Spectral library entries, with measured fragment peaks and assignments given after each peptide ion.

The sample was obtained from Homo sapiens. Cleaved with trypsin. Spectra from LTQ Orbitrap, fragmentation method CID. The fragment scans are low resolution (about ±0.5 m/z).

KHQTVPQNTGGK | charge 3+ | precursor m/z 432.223
- 129.21 : 3
- 175.21 : 3
- 186.21 : 3 y2-H2O+
- 195.11 : 3
- 201.13 : 3
- 204.18 : 11 y2+
- 205.09 : 6
- 212.11 : 5
- 224.72 : 5
- 226.05 : 3
- 228.20 : 3
- 229.24 : 3
- 247.22 : 4
- 249.36 : 3
- 260.29 : 3
- 261.76 : 5
- 266.29 : 8 b2+
- 274.88 : 18
- 275.90 : 5
- 280.20 : 2
- 283.83 : 36
- 286.31 : 3
- 288.86 : 25 b5-H2O++
- 297.87 : 23 b5++
- 317.35 : 3
- 318.75 : 4
- 320.15 : 4
- 321.17 : 3
- 322.18 : 7
- 323.17 : 3
- 328.20 : 3
- 341.38 : 3
- 342.31 : 6
- 343.20 : 14
- 344.18 : 23 y4-H2O+
- 351.42 : 100 y7++
- 353.44 : 2
- 358.44 : 5
- 362.33 : 2 y4+
- 370.32 : 3
- 380.00 : 4
- 386.03 : 4
- 387.46 : 3
- 392.51 : 3
- 395.45 : 4
- 396.09 : 11
- 397.29 : 10
- 398.30 : 4
- 399.71 : 2
- 400.88 : 7
- 402.21 : 4
- 476.28 : 6 y5+
- 515.39 : 3
- 559.40 : 4
- 573.31 : 3
- 574.61 : 5
- 576.38 : 5 b5-H2O+
- 577.38 : 3
- 584.24 : 4
- 588.48 : 4
- 594.40 : 23 b5+
- 684.50 : 2
- 701.51 : 27 y7+
- 702.57 : 8 y7+ iso1
Confidence: very high, 99%